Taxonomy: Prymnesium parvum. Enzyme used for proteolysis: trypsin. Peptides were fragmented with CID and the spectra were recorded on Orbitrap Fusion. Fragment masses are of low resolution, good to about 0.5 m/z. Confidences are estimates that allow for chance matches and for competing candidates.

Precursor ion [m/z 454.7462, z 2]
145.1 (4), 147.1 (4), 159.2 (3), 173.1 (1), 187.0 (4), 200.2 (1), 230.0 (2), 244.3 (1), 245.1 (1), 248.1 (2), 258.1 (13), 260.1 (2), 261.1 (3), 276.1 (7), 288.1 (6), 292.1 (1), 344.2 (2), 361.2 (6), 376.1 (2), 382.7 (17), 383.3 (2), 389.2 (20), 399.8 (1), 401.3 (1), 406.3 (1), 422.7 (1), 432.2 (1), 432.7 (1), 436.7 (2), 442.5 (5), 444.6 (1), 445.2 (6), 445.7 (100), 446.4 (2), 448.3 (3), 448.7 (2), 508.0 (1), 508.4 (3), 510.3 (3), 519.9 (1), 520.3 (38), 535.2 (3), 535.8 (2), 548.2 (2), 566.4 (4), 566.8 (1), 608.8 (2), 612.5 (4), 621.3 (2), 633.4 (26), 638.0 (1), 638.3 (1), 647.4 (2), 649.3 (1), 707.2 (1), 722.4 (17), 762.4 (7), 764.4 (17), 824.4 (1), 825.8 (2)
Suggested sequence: GSMLPYLK (confidence 98%)
Precursor mass error: -6.5 ppm | Cleavages seen: 4 of 7 | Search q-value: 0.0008 | Species: Prymnesium parvum | Residues the ladder does not order: G1-S2, P5-L7
Ion assignments:
mz,ion
145.1,b2
147.1,y1
248.1,a3
258.1,b3-H2O
276.1,b3
361.2,a4
382.7,y6²⁺
389.2,b4
445.7,prec-H2O²⁺
520.3,y4
621.3,a6
633.4,y5
762.4,b7
764.4,y6